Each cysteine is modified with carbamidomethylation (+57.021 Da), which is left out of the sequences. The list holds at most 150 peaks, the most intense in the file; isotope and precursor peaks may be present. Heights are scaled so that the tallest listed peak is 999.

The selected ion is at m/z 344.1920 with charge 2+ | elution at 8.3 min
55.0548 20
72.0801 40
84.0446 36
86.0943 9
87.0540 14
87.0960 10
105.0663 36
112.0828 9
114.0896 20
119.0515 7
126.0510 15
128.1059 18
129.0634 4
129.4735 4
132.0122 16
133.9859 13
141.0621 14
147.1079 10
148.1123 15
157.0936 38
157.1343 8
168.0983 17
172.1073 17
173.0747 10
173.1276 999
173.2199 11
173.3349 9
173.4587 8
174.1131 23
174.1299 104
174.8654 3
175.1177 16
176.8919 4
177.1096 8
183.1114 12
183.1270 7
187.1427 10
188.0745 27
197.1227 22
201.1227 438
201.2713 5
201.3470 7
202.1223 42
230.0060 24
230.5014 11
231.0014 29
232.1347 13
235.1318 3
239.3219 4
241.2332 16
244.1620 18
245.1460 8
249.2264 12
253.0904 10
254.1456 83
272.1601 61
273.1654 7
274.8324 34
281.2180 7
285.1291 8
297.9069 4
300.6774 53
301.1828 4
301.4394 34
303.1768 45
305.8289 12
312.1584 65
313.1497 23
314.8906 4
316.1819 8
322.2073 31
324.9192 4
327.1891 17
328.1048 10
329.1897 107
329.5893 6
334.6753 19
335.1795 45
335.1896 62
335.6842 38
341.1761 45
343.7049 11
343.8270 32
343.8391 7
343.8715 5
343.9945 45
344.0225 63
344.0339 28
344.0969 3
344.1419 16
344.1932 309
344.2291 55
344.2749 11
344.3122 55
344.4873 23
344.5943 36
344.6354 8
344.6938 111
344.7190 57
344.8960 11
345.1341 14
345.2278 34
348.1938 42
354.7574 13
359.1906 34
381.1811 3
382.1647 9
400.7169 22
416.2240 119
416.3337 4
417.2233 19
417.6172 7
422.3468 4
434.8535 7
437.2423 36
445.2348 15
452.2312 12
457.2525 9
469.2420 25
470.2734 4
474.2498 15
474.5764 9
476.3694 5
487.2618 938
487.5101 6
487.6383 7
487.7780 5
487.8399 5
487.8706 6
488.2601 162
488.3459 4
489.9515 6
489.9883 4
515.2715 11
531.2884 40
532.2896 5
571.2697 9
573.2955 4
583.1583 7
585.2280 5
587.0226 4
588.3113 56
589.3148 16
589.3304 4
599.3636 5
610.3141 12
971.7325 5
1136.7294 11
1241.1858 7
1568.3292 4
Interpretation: SIASPGR
P(correct): 80%
Other possibilities: other (confidence 20%)
Ions assigned:
m/z 329.1897: y_3
m/z 416.2240: y_4
m/z 487.2618: y_5
m/z 300.6774: y_6^2
m/z 201.1227: b_2
m/z 272.1601: b_3
m/z 359.1906: b_4
m/z 235.1318: y_5-18^2
m/z 183.1114: b_2-18
m/z 254.1456: b_3-18
m/z 341.1761: b_4-18
m/z 173.1276: a_2
m/z 244.1620: a_3
m/z 335.1896: precursor-18^2
m/z 344.1932: precursor^2
m/z 313.1497: int(ASPG)
m/z 86.0943: immonium L/I
m/z 273.1654: b_3 iso1
m/z 417.2233: y_4 iso1

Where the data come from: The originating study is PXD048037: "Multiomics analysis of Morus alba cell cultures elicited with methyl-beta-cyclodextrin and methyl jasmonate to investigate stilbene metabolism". The sample was prepared from Morus alba. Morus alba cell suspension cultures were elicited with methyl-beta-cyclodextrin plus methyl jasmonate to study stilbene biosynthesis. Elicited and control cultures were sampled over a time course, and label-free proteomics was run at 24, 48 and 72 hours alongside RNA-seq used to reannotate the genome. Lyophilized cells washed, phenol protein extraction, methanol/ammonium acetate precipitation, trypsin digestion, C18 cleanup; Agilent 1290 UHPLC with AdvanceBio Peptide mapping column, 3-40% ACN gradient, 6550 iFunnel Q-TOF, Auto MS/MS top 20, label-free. Proteins were proteolysed with trypsin. The mass spectrometer used was 6550 iFunnel Q-TOF LC/MS, with CID as the fragmentation method.